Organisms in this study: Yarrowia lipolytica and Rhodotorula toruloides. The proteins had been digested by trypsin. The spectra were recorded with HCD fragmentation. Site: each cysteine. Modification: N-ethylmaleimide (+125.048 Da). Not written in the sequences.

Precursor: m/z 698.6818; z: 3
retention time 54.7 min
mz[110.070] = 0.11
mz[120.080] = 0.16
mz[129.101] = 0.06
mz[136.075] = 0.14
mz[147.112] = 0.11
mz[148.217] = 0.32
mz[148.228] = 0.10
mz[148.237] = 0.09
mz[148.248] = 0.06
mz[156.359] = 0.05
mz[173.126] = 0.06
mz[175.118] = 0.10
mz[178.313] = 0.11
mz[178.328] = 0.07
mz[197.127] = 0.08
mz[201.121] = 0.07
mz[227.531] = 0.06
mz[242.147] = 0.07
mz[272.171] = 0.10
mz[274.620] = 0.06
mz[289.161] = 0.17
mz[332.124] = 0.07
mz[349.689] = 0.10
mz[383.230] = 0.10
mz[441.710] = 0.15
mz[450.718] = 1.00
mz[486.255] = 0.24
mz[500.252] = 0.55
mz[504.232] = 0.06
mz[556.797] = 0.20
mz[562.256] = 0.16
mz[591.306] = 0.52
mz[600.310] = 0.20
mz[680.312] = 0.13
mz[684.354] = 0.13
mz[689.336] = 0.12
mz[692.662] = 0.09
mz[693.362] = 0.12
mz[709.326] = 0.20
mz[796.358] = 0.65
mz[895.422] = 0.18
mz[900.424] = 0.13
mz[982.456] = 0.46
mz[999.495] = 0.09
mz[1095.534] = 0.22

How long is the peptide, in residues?
19 amino acid residues.

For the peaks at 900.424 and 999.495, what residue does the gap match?
Difference 99.071, in line with valine (V) (residue mass 99.068).

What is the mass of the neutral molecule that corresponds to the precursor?
First m/z − 1.00728, then × 3: 2093.024 Da.

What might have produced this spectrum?
RFVGHTSDVLSVSFSADNR (secure, 99%)

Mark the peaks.
175.118  y1
289.161  y2
562.256  y5
709.326  y6
796.358  y7
895.422  y8
982.456  y9
1095.534  y10
349.689  b6^2
900.424  b8
450.718  b8^2
999.495  b9
500.252  b9^2
556.797  b10^2
600.310  b11^2
693.362  b13^2
441.710  b8-H2O^2
591.306  b11-H2O^2
684.354  b13-H2O^2
201.121  int(LS)
110.070  imm(H)
120.080  imm(F)

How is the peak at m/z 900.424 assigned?
mz=900.424; ion=b8; description=the first 8 residues (RFVGHTSD), charge 1+